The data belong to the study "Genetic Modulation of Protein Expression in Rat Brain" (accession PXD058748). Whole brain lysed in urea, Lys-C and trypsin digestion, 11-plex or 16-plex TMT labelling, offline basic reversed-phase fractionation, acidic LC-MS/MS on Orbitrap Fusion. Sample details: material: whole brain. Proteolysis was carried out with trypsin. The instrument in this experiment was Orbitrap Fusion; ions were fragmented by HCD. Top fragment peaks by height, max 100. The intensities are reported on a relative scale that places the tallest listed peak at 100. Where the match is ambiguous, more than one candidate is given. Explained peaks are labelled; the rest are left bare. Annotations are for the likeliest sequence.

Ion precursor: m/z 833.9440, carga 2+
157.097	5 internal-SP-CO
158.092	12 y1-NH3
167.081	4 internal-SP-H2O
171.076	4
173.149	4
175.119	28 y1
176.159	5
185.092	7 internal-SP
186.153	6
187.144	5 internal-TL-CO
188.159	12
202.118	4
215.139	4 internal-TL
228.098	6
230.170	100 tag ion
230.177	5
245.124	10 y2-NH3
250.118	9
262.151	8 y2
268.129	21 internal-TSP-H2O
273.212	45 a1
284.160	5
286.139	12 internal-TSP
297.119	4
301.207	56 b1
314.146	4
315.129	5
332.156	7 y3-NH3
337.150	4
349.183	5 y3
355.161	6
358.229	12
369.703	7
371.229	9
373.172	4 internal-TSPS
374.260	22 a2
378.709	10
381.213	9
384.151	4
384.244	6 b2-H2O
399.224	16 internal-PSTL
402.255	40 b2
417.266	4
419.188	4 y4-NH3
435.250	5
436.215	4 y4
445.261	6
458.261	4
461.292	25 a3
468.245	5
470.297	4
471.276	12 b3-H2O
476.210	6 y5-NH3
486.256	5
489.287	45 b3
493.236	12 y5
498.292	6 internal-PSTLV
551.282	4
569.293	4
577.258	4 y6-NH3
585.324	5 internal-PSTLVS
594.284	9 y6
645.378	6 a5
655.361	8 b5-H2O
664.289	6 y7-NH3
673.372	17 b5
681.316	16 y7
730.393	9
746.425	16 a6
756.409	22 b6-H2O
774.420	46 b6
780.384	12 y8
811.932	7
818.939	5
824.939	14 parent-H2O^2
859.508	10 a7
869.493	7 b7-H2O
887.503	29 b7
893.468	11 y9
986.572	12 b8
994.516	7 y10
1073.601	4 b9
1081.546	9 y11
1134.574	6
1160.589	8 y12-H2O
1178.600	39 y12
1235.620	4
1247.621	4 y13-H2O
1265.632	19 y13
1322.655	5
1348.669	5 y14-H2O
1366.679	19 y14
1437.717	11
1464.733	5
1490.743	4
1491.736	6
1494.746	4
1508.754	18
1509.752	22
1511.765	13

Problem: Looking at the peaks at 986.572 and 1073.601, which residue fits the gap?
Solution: The interval measures 87.029 and matches serine (S), residue mass 87.032.

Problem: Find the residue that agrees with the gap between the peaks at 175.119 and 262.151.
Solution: The residue mass of serine (S) is 87.032, which matches the gap of 87.032.

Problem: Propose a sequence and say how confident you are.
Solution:
1. (tmt)-ATSPSTLVSTGSSSR | 99%